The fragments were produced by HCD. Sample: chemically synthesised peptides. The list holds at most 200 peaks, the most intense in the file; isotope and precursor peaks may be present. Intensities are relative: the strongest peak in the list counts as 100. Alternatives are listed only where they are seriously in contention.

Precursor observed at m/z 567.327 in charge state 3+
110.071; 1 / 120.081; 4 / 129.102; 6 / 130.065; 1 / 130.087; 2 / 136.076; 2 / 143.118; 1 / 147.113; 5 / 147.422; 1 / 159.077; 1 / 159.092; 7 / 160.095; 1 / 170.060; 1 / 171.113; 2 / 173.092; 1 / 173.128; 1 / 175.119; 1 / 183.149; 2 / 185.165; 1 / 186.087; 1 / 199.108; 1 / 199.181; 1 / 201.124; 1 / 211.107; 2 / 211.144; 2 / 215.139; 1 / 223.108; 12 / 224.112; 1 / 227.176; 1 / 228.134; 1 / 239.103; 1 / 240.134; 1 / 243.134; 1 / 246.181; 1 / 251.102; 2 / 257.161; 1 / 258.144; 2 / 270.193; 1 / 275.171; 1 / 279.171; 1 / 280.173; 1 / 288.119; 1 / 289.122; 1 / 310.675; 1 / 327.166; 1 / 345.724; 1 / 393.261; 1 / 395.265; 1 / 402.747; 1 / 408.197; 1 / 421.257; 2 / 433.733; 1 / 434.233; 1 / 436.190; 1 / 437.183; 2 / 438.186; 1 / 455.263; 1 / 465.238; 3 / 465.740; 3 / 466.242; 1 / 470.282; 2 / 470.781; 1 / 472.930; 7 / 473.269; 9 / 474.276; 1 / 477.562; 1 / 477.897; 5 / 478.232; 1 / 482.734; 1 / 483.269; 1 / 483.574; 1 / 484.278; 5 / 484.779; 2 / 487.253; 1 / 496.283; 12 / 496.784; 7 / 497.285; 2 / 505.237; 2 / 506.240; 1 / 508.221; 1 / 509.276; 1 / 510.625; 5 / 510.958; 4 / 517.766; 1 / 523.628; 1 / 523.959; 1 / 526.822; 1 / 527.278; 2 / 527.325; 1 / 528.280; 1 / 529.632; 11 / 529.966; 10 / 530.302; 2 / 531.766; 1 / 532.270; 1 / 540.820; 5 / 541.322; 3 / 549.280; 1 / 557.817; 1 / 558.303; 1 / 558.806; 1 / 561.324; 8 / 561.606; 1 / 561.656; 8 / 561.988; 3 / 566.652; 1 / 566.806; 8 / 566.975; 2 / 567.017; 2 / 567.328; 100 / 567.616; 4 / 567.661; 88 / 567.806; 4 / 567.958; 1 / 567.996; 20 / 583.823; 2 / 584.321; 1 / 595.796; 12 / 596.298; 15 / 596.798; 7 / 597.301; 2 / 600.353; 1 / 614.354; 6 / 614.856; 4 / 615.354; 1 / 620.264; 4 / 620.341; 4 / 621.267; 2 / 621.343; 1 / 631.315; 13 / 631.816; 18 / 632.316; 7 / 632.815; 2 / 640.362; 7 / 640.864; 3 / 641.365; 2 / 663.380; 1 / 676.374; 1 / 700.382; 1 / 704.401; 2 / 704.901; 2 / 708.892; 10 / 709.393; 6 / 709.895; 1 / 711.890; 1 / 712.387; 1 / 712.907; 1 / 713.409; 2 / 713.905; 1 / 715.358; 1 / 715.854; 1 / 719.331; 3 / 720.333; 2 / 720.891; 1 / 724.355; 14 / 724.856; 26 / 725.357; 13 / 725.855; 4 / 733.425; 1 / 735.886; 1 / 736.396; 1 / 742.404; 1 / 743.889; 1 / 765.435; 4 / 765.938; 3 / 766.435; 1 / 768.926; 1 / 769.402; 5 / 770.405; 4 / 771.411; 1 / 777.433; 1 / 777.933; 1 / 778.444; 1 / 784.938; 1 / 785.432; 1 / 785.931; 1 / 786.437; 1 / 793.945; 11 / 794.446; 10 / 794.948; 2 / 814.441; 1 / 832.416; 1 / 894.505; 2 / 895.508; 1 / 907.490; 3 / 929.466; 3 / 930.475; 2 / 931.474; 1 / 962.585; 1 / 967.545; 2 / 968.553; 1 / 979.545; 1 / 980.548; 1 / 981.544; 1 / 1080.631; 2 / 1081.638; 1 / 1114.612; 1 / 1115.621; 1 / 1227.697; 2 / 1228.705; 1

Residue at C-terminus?
It is lysine (K).

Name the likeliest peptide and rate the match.
IGLHLRGGYIFPTQK - 99%

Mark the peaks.
110.071 H immonium
120.081 F immonium
129.102 y1-18
130.087 y1-17
136.076 Y immonium
143.118 a2
147.113 y1
171.113 b2
228.134 y4-18^2
257.161 y2-18
258.144 y2-17
275.171 y2
310.675 y5^2
327.166 internal PTQ
345.724 b6^2
393.261 a4
402.747 b8^2
421.257 b4
455.263 y4-18
472.930 y12^3
473.269 y4
474.276 y4 iso1
484.278 b9^2
484.779 b9^2 iso1
510.625 y13^3
510.958 y13^3 iso1
529.632 y14^3
529.966 y14^3 iso1
530.302 y14^3 iso2
540.820 b10^2
541.322 b10^2 iso1
561.324 precursor-18^3
561.656 precursor-18^3 iso1
561.988 precursor-18^3 iso2
567.328 precursor^3
567.661 precursor^3 iso1
567.996 precursor^3 iso2
583.823 y10^2
584.321 y10^2 iso1
614.354 b11^2
614.856 b11^2 iso1
615.354 b11^2 iso2
620.341 y5
621.343 y5 iso1
640.362 y11^2
640.864 y11^2 iso1
641.365 y11^2 iso2
700.382 y12-17^2
704.401 b13-18^2
704.901 b13-18^2 iso1
708.892 y12^2
709.393 y12^2 iso1
709.895 y12^2 iso2
713.409 b13^2
713.905 b13^2 iso1
733.425 y6
765.435 y13^2
765.938 y13^2 iso1
766.435 y13^2 iso2
768.926 b14-17^2
777.433 b14^2
777.933 b14^2 iso1
784.938 y14-18^2
785.432 y14-17^2
785.931 y14-17^2 iso1
786.437 y14-17^2 iso2
793.945 y14^2
794.446 y14^2 iso1
794.948 y14^2 iso2
967.545 b9
968.553 b9 iso1
1080.631 b10
1081.638 b10 iso1
1227.697 b11
1228.705 b11 iso1